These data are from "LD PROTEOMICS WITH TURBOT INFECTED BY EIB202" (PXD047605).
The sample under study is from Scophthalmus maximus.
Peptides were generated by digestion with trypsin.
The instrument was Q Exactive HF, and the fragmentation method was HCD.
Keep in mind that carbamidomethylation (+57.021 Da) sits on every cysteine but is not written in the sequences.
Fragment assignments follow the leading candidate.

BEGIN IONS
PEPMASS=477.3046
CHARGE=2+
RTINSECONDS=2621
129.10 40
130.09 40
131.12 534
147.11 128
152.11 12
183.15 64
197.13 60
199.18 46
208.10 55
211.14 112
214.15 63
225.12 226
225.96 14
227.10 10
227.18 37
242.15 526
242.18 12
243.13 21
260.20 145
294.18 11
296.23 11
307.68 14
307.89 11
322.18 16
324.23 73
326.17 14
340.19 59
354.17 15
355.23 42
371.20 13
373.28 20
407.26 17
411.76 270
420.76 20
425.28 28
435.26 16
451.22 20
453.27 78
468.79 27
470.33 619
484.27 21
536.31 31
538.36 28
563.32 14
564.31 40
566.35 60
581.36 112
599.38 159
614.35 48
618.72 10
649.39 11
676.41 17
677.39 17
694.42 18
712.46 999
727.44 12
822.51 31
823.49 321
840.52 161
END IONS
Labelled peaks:
- y1-18, 129.10
- y1-17, 130.09
- y1, 147.11
- int. PI-28, 183.15
- int. II-28, 199.18
- int. PI, 211.14
- a2, 214.15
- b2-17, 225.12
- int. EP, 227.10
- int. II, 227.18
- b2, 242.15
- y2, 260.20
- int. LEP-18, 322.18
- int. PII, 324.23
- int. LEP, 340.19
- b3, 355.23
- y3, 373.28
- y7-18^2+, 411.76
- y7^2+, 420.76
- int. LEPI, 453.27
- precursor-17^2+, 468.79
- y4, 470.33
- b4, 484.27
- b5-18, 563.32
- b5-17, 564.31
- y5-18, 581.36
- y5, 599.38
- b6-18, 676.41
- b6, 694.42
- y6, 712.46
- y7-18, 822.51
- y7-17, 823.49
- y7, 840.52
Interpretation: LQLEPIIK (99%)
PTMs: none | Chemical formula: C45H80N10O12 | Calculated mass: 952.5957 Da | Bond coverage: 7 of 7 | Observed mass: 952.595 Da